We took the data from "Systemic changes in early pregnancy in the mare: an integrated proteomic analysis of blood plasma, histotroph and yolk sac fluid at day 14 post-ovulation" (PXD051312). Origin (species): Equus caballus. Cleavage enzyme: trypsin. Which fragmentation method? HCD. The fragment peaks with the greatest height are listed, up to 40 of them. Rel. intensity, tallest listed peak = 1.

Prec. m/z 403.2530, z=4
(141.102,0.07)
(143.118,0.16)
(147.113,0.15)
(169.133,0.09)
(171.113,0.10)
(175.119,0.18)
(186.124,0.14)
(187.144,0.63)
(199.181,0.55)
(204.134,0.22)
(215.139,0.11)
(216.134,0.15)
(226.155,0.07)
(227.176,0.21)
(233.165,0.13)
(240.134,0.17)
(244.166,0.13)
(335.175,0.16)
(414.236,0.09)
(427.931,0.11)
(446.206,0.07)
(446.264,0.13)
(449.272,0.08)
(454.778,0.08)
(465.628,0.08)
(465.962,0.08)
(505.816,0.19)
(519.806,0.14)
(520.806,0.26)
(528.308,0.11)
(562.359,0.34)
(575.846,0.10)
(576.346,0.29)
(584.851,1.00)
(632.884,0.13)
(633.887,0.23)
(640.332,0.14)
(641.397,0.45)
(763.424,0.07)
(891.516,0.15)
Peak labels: 147.113 -> y1+ | 244.166 -> y2+ | 454.778 -> y8++ | 528.308 -> y9++ | 584.851 -> y10++ | 641.397 -> y11++ | 427.931 -> y11+++ | 465.628 -> y12+++ | 216.134 -> b2+ | 226.155 -> y2-H2O+ | 891.516 -> y8-NH3+ | 446.264 -> y8-NH3++ | 575.846 -> y10-H2O++ | 632.884 -> y11-NH3++ | 199.181 -> internal-LI-CO | 227.176 -> internal-LI | 465.962 -> y12+++ iso1
Proposed peptides:
#1 SKLILFPRRPSAPK (confidence 0.99)
Modified residues: none
Calculated monoisotopic mass: 1608.9828 Da
Mass error: +0.1 ppm
Intensity explained: 48%
Bond coverage: 7 of 13
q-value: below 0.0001
Protein match: 60S ribosomal protein L13 (RPL13, F6ZX61)
Location: 122-135
Species: Equus caballus
Neutral mass: 1608.983 Da